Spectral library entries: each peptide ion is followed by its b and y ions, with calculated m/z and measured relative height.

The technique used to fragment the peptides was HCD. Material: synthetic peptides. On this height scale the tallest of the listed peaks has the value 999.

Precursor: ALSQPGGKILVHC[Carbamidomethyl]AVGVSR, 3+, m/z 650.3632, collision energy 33
175.119 188 (y(1)); 185.128 324 (b(2));
418.241 120 (y(4)); 443.222 118 (y(8) 2+);
588.346 177 (y(6)); 605.840 76 (y(11) 2+);
698.398 81 (y(13) 2+); 726.909 67 (y(14) 2+);
748.377 244 (y(7)); 775.435 999 (y(15) 2+);
882.981 207 (y(17) 2+); 885.436 372 (y(8));
984.504 203 (y(9)); 1097.588 188 (y(10));
1210.672 87 (y(11))

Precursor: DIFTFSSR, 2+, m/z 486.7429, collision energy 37
175.119 178 (y(1)); 229.118 238 (b(2));
262.151 66 (y(2)); 349.183 205 (y(3));
376.187 10 (b(3)); 496.251 554 (y(4));
597.299 710 (y(5)); 744.367 999 (y(6))

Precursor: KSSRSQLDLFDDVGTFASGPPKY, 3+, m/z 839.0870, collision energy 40
182.081 171 (y(1)); 216.134 27 (b(2));
310.176 160 (y(2)); 337.683 39 (b(6) 2+);
394.225 68 (b(7) 2+); 407.229 327 (y(3));
451.738 466 (b(8) 2+); 459.267 71 (b(4));
504.282 999 (y(4)); 508.280 116 (b(9) 2+);
561.303 273 (y(5)); 581.814 41 (b(10) 2+);
639.328 46 (b(11) 2+); 648.335 214 (y(6));
674.358 117 (b(6)); 696.841 81 (b(12) 2+);
719.372 145 (y(7)); 787.442 93 (b(7));
866.441 60 (y(8)); 902.469 628 (b(8));
967.488 42 (y(9)); 1015.553 117 (b(9));
1024.510 142 (y(10)); 1123.578 32 (y(11));
1150.563 27 (y(21) 2+); 1392.675 35 (b(12))

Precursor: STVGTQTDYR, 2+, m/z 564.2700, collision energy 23
175.119 22 (y(1)); 189.087 248 (b(2));
288.155 70 (b(3)); 338.182 97 (y(2));
341.661 4 (y(5) 2+); 345.177 84 (b(4));
392.185 34 (y(6) 2+); 420.696 18 (y(7) 2+);
446.225 47 (b(5)); 453.209 58 (y(3));
470.230 799 (y(8) 2+); 520.754 71 (y(9) 2+);
554.257 219 (y(4)); 574.283 38 (b(6));
675.331 17 (b(7)); 682.315 231 (y(5));
783.363 206 (y(6)); 790.358 23 (b(8));
840.385 999 (y(7)); 939.453 307 (y(8))

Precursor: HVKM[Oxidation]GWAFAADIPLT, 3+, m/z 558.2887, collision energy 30
120.066 339 (y(1)); 233.150 74 (y(2));
237.135 51 (b(2)); 330.202 219 (y(3));
413.705 44 (b(7) 2+); 487.239 42 (b(8) 2+);
522.758 142 (b(9) 2+); 615.790 999 (b(11) 2+);
672.332 180 (b(12) 2+); 720.858 36 (b(13) 2+);
826.403 43 (b(7)); 1044.508 38 (b(9));
1230.572 52 (b(11))

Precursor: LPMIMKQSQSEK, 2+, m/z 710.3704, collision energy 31
147.113 180 (y(1)); 211.144 123 (b(2));
276.155 66 (y(2)); 342.185 450 (b(3));
363.187 66 (y(3)); 455.269 69 (b(4));
605.302 112 (y(10) 2+); 653.828 999 (y(11) 2+);
706.337 78 (y(6)); 834.432 308 (y(7));
965.472 456 (y(8)); 1078.556 340 (y(9));
1209.597 256 (y(10))

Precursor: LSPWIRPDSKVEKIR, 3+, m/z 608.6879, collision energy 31
175.119 75 (y(1)); 201.123 218 (b(2));
288.203 18 (y(2)); 322.708 65 (y(5) 2+);
386.756 25 (y(6) 2+); 416.298 71 (y(3));
430.272 459 (y(7) 2+); 484.255 5 (b(4));
536.311 155 (y(9) 2+); 545.341 159 (y(4));
590.827 4 (b(10) 2+); 597.340 11 (b(5));
614.362 63 (y(10) 2+); 640.362 13 (b(11) 2+);
644.409 157 (y(5)); 670.904 261 (y(11) 2+);
753.441 6 (b(6)); 763.944 309 (y(12) 2+);
768.930 7 (b(13) 2+); 772.504 4 (y(6));
812.470 999 (y(13) 2+); 855.986 179 (y(14) 2+);
859.536 35 (y(7)); 965.520 50 (b(8));
1071.616 22 (y(9)); 1180.647 6 (b(10))

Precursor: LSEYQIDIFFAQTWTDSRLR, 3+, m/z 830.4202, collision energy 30
175.119 126 (y(1)); 201.123 224 (b(2));
330.166 181 (b(3)); 493.229 68 (b(4));
531.336 122 (y(4)); 621.288 79 (b(5));
690.855 103 (y(11) 2+); 764.389 308 (y(12) 2+);
820.931 410 (y(13) 2+); 878.444 999 (y(14) 2+);
934.986 926 (y(15) 2+); 999.016 644 (y(16) 2+);
1080.547 603 (y(17) 2+); 1145.069 238 (y(18) 2+);
1188.585 311 (y(19) 2+)

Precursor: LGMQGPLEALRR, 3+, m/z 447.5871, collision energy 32
171.113 58 (b(2)); 175.119 102 (y(1));
258.174 22 (y(4) 2+); 302.153 11 (b(3));
322.696 9 (y(5) 2+); 331.220 6 (y(2));
427.764 98 (y(7) 2+); 430.212 5 (b(4));
444.304 8 (y(3)); 456.275 511 (y(8) 2+);
487.233 2 (b(5)); 515.341 36 (y(4));
520.304 275 (y(9) 2+); 585.824 252 (y(10) 2+);
614.335 999 (y(11) 2+); 644.384 17 (y(5));
757.468 8 (y(6)); 854.521 16 (y(7));
911.542 22 (y(8)); 1039.601 2 (y(9))

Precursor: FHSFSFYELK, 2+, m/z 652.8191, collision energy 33
147.113 171 (y(1)); 260.197 235 (y(2));
285.135 999 (b(2)); 372.167 133 (b(3));
389.239 69 (y(3)); 519.235 15 (b(4));
552.303 89 (y(4)); 579.285 286 (y(9) 2+);
606.267 28 (b(5)); 699.371 50 (y(5));
753.336 49 (b(6)); 786.403 92 (y(6));
916.399 41 (b(7)); 933.472 148 (y(7));
1020.504 627 (y(8)); 1045.441 72 (b(8));
1157.563 11 (y(9)); 1158.526 22 (b(9))

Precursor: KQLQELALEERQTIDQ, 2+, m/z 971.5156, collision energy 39
147.076 934 (y(1)); 257.161 999 (b(2));
262.103 292 (y(2)); 370.245 573 (b(3));
740.430 129 (b(6)); 760.395 676 (y(6));
889.437 874 (y(7)); 1018.480 415 (y(8));
1131.564 565 (y(9)); 1202.601 862 (y(10));
1315.685 597 (y(11)); 1444.728 404 (y(12));
1685.870 132 (y(14))

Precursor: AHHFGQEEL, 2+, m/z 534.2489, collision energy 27
132.102 156 (y(1)); 209.103 74 (b(2));
261.145 52 (y(2)); 339.659 113 (b(6) 2+);
346.162 133 (b(3)); 390.187 115 (y(3));
404.180 434 (b(7) 2+); 468.702 999 (b(8) 2+);
493.231 93 (b(4)); 498.730 24 (y(8) 2+);
550.252 61 (b(5)); 575.267 8 (y(5));
678.311 225 (b(6)); 722.336 19 (y(6));
807.353 353 (b(7)); 859.394 44 (y(7));
936.396 250 (b(8))

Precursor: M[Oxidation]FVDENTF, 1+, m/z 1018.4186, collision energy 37
166.086 43 (y(1)); 295.111 999 (b(2));
394.180 835 (b(3)); 509.206 141 (b(4));
625.246 19 (y(5))